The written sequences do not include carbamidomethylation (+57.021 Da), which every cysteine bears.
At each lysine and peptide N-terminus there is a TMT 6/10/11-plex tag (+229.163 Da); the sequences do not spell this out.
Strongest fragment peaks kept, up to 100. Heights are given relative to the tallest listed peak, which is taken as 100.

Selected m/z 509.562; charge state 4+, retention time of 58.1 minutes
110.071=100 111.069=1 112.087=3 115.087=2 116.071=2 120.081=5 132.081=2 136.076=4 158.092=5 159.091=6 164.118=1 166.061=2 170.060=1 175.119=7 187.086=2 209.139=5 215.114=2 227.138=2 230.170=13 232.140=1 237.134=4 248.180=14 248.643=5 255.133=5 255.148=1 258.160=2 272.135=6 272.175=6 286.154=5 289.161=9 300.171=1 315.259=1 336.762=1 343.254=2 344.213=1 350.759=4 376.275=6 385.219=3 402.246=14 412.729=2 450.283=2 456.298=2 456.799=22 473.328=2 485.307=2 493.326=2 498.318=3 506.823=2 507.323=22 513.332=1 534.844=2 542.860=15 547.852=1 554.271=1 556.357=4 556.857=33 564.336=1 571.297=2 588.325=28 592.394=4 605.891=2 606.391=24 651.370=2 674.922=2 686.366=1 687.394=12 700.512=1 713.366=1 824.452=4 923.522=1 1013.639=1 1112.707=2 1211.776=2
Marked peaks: 175.12 y1 +R, 232.14 y2 +G, 289.16 y3 +G, 402.25 y4 +I, 588.33 y5 +W, 687.39 y6 +V, 824.45 y7 +H, 412.73 y7^2, 923.52 y8 +V, 343.25 b1 +L, 700.51 b2 +K, 350.76 b2^2, 456.80 b4^2 +PD, 1013.64 b5 +T, 507.32 b5^2, 1112.71 b6 +V, 556.86 b6^2, 1211.78 b7 +V, 606.39 b7^2, 674.92 b8^2 +H, 450.28 b8^3, 158.09 y1-NH3, 215.11 y2-NH3, 272.14 y3-NH3, 385.22 y4-NH3, 571.30 y5-NH3, 286.15 y5-NH3^2, 498.32 b5-H2O^2, 547.85 b6-H2O^2, 315.26 a1, 209.14 int. VH-CO, 237.13 int. VH, 272.18 int. WI-CO, 300.17 int. WI, 110.07 Imm-H, 112.09 Imm-R-NH3, 159.09 Imm-W, 230.17 whole tag
What it could be:
- LKPDTVVHVWIGGR	99%
PTMs: only the fixed ones | Calculated monoisotopic mass: 2034.2144 Da | Backbone bonds with an ion: 12 of 13 | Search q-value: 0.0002 | Taxon: Oreochromis niloticus | Neutral mass: 2034.219 Da | Residues the ladder does not order: P3-D4

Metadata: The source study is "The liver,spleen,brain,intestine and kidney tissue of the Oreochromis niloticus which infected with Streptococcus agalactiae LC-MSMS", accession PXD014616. Sample origin: Oreochromis niloticus niloticus. Experimental condition: fraction: 10. Cleaved with trypsin. Note that the data were acquired on Q Exactive with HCD fragmentation.